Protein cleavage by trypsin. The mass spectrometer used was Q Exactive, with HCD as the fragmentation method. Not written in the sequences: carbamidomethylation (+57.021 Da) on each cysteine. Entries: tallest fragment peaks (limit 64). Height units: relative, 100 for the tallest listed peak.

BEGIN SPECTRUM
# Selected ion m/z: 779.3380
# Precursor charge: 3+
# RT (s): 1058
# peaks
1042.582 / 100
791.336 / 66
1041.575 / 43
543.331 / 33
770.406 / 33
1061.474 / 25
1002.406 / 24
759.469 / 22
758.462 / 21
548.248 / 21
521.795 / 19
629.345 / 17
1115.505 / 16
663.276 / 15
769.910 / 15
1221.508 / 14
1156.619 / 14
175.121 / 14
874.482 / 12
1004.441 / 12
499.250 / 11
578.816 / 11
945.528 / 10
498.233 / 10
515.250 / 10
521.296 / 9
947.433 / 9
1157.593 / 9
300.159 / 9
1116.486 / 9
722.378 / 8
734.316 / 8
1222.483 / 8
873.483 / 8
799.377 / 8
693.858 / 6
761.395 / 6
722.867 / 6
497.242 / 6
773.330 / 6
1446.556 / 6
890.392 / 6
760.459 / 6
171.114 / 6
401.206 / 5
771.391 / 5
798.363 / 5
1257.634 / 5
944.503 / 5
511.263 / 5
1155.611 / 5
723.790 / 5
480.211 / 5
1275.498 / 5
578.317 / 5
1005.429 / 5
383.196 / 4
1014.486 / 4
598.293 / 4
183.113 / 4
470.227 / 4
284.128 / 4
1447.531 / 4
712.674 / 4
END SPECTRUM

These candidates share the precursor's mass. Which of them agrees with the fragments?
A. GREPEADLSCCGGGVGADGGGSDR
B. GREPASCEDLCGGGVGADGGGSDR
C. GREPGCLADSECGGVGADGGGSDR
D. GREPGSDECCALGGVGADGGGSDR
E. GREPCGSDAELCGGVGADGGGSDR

The answer is B. In terms of matched b and y ions, the counts are 14 for A, 17 for B, 12 for C, 12 for D and 11 for E.

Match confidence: 0.99
Assigned peaks: 791.336 (y9); 1061.474 (y13); 1002.406 (b9); 548.248 (y6); 1115.505 (b10); 663.276 (y7); 1221.508 (y14); 175.121 (y1); 1004.441 (y12); 947.433 (y11); 734.316 (y8); 773.330 (b15++); 1446.556 (b14); 890.392 (y10); 511.263 (b5); 723.790 (b14++); 1275.498 (b11); 598.293 (b6)